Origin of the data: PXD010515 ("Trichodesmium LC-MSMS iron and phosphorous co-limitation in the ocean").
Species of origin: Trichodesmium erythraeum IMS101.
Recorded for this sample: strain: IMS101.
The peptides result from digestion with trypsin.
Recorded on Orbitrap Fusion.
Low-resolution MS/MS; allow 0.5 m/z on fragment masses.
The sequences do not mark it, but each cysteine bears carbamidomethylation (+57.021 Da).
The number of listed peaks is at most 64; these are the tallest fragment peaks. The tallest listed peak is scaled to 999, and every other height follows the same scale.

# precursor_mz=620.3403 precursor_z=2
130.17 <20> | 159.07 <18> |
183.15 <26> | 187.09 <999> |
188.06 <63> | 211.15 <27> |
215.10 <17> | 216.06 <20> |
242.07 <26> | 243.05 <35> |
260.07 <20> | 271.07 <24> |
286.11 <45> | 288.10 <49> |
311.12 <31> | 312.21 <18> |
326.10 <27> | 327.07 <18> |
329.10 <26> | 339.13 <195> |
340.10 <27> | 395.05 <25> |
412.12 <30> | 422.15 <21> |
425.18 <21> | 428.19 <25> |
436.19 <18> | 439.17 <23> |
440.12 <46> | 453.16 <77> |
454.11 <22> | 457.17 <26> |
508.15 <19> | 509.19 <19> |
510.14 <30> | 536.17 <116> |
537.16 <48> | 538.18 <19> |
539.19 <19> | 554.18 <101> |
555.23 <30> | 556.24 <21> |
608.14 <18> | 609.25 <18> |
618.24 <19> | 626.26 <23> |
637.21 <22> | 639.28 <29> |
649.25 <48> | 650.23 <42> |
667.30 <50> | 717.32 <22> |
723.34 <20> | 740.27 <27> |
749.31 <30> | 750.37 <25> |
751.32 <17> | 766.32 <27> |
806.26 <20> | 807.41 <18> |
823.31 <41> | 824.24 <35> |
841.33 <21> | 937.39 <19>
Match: WTPLQNTLVPA
Posterior probability: 99%
Mods: none
Formula: C58H90N14O16
Error: +0.1 ppm
Bond coverage: 6 of 10
Protein's organism: Trichodesmium erythraeum
Precursor neutral mass: 1238.666 Da
Ion assignments:
- y2, 187.09
- y3, 286.11
- b2, 288.10
- b5, 626.26
- b6, 740.27
- b7-H2O, 823.31
- b7, 841.33